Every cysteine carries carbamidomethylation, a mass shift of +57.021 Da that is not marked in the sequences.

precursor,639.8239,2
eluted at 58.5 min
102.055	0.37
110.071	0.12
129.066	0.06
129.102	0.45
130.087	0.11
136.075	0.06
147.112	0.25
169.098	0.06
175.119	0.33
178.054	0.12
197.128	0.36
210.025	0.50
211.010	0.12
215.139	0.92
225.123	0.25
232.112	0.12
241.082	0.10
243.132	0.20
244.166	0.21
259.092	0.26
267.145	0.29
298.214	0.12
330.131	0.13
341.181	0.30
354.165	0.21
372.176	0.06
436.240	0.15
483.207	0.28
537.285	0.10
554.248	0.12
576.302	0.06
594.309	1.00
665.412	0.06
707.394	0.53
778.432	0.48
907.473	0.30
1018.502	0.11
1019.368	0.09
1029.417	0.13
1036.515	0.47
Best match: EIEEAIGTTTSK
Probability: 99%
Chemical formula: C53H91N13O23 | Error: -1.4 ppm | Matched intensity: 69% | Bond coverage: 8 of 11 | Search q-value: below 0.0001 | From protein: GH05102p (CT10168, Q9VR44) | Protein positions: 246-257 | Taxon: Drosophila melanogaster | Precursor neutral mass: 1277.633 Da | Order taken from the database: E1-I2, T9-S11
What each peak is:
147.112,y1
436.240,y4
537.285,y5
594.309,y6
707.394,y7
778.432,y8
907.473,y9
1036.515,y10
243.132,b2
372.176,b3
129.102,y1-H2O
130.087,y1-NH3
576.302,y6-H2O
1018.502,y10-H2O
225.123,b2-H2O
354.165,b3-H2O
483.207,b4-H2O
554.248,b5-H2O
102.055,a1
215.139,a2
241.082,internal EE-H2O
259.092,internal EE
330.131,internal EEA

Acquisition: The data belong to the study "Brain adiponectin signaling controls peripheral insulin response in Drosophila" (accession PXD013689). Derived from Drosophila melanogaster. The sample: material: whole larvae lysate; extract: anti-Myc immunoprecipitation. Digestion protease: trypsin. Recorded on Q Exactive.